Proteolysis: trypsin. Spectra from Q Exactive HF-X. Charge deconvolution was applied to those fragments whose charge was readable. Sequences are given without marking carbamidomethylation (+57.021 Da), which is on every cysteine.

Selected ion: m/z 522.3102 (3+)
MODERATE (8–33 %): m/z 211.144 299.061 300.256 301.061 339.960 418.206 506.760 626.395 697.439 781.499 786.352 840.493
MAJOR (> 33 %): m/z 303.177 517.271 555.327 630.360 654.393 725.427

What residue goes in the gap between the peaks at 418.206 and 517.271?
Gap: 99.065 | Match: valine (V) | Residue mass: 99.068

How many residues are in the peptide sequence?
Residue count: 14.

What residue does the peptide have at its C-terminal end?
Arginine, symbol R.

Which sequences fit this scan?
VRADLVAPIIVDQR
Posterior probability: 0.99

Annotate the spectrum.
- PI internal, 211.144
- y2, 303.177
- y3, 418.206
- y4, 517.271
- b5, 555.327
- a6, 626.395
- y5, 630.360
- b6, 654.393
- a7, 697.439
- b7, 725.427
- y7, 840.493

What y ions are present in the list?
y2, y3, y4, y5 and y7.